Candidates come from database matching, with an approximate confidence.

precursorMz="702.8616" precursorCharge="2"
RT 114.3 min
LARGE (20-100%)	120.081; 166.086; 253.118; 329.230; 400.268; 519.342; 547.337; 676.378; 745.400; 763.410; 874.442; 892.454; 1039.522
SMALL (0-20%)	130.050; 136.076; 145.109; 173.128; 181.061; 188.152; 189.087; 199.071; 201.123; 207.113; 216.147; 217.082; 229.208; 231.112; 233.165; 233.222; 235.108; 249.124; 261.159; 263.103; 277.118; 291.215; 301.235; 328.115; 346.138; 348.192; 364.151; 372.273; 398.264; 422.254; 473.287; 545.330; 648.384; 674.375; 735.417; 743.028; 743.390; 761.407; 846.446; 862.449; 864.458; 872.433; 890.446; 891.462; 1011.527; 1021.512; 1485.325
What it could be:
1) (itraq4)-ALAFESEFLSF [0.99]
PTMs: an iTRAQ 4-plex tag on the N-terminus; Monoisotopic mass: 1403.7095 Da; Share of listed intensity explained: 90%; Bonds covered: 10 of 10; Source protein: ATP synthase subunit alpha (atpA, Q5F4Z2); Protein positions: 464-474; Organism: Neisseria gonorrhoeae; Residues the ladder does not order: none
Ion assignments:
mz,ion
400.268,b_3
892.454,b_7
120.081,immonium F
676.378,b_5
874.442,b_7-H2O
745.400,b_6-H2O
547.337,b_4
763.410,b_6
166.086,y_1
329.230,b_2
253.118,y_2
1039.522,b_8
519.342,a_4
216.147,b_1
864.458,a_7
372.273,a_3
648.384,a_5
1011.527,a_8
201.123,internal LS
188.152,a_1
199.071,internal ES-H2O
301.235,a_2
233.165,internal FL-CO
145.109,intact tag
217.082,internal ES
235.108,y_2-H2O
348.192,y_3-H2O
173.128,internal LS-CO
735.417,a_6
277.118,internal FE
261.159,internal FL
1021.512,b_8-H2O
364.151,internal FES
346.138,internal FES-H2O
249.124,internal FE-CO
189.087,internal ES-CO

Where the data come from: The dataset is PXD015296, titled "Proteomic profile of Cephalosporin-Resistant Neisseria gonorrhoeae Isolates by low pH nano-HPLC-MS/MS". In terms of species, the sample is from Neisseria gonorrhoeae. Proteins were digested with trypsin. What were the spectra measured on? Q Exactive.